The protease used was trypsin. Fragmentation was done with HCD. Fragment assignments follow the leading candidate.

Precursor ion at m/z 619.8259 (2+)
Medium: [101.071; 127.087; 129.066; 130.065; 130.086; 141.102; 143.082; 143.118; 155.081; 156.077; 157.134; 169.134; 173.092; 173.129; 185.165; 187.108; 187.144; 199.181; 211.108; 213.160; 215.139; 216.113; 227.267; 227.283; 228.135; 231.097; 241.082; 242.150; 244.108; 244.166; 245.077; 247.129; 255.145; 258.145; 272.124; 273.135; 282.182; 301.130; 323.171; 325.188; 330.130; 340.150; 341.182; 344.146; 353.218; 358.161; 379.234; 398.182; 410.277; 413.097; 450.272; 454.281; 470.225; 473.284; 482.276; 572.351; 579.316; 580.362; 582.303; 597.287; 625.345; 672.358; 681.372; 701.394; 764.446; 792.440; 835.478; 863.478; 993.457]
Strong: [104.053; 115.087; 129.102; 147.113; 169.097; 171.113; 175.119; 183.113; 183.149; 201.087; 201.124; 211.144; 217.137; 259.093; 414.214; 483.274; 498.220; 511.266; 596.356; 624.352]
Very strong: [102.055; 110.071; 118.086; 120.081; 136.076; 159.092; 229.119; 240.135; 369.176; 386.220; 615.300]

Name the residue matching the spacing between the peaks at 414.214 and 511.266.
The gap comes to 97.052. The residue that fits is proline (P), residue mass 97.053.

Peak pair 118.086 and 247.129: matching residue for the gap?
The gap amounts to 129.043; the matching residue is glutamate (E) at residue mass 129.043.

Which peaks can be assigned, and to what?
{"immonium E": 102.055, "y1": 118.086, "a2": 143.118, "immonium W": 159.092, "b2": 171.113, "b3": 228.135, "y2-H2O": 229.119, "internal PAA": 240.135, "y2": 247.129, "internal AAE": 272.124, "internal LPA": 282.182, "internal GGW": 301.130, "internal AEE": 330.130, "internal LPAA": 353.218, "y3-H2O": 358.161, "internal PAAE": 369.176, "internal PLPA": 379.234, "a4": 386.220, "internal GGWP": 398.182, "b4": 414.214, "internal PLPAA": 450.272, "a5": 483.274, "internal PAAEE": 498.220, "b5": 511.266, "internal PLPAAE": 579.316, "a6": 596.356, "y6-H2O": 597.287, "y6": 615.300, "b6": 624.352, "a8": 764.446, "b8": 792.440, "a9": 835.478, "b9": 863.478}

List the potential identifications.
* LGGWPLPAAEEV, 99%

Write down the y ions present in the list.
y1, y2 and y6.

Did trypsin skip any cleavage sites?
The peptide contains none.

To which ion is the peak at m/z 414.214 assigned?
m/z 414.214 is labelled b4, which refers to the first 4 residues (LGGW), charge 1+.

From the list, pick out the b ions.
b2, b3, b4, b5, b6, b8 and b9.